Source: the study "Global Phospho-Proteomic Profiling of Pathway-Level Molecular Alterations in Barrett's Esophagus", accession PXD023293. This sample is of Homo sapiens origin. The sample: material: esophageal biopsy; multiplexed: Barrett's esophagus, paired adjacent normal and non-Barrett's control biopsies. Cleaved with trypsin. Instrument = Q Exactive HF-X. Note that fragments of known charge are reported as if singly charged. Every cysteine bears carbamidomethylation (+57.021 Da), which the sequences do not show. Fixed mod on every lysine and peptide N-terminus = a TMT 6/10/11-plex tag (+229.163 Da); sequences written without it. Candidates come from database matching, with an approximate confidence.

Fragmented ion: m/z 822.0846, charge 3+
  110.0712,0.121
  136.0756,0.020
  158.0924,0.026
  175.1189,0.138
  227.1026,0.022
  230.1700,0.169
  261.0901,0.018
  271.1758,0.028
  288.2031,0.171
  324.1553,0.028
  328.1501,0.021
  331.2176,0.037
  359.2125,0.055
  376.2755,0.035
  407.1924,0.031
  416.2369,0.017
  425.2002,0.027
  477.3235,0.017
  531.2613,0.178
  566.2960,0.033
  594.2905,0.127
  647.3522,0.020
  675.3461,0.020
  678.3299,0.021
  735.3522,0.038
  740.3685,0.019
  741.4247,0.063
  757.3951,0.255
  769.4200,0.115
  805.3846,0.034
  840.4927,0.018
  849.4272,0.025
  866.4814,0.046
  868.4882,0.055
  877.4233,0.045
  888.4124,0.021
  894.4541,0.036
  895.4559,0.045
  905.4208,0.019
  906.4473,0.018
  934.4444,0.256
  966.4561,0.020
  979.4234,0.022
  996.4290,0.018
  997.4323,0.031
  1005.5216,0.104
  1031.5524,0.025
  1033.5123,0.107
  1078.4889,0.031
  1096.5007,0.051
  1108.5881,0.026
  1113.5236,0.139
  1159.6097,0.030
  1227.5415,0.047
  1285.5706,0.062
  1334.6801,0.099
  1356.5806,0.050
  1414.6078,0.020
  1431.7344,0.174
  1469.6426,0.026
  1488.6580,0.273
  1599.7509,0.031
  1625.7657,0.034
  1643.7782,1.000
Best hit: FGCPWGVPPETIHPGNVQSR (prob. 90%)
PTMs: only the fixed ones | Monoisotopic mass: 2463.2320 Da | Error: -0.0 ppm | Share of listed intensity explained: 38% | Cleavages seen: 9 of 19 | From protein: Alpha-mannosidase 2 (MAN2A1, Q16706) | Protein positions: 380-399 | Measured neutral mass: 2463.232 Da | Stretches of unproven order: F1-C3, P4-W5, P9-E10, T11-I12, P14-S19
Identified fragments: b6 (934.4444), y7 (757.3951), y13 (1431.7344), cleaved tag (230.1700), y1 (175.1189), b3 (594.2905), H immonium (110.0712), b7 (1033.5123), a7 (1005.5216), y12 (1334.6801), b5 (877.4233), y8 (894.4541), a3 (566.2960), int PPE (324.1553), int PPET (425.2002), y10 (1108.5881), y1-NH3 (158.0924), a5 (849.4272), int PET (328.1501), int PPETIH (675.3461), y7-NH3 (740.3685), a6 (906.4473)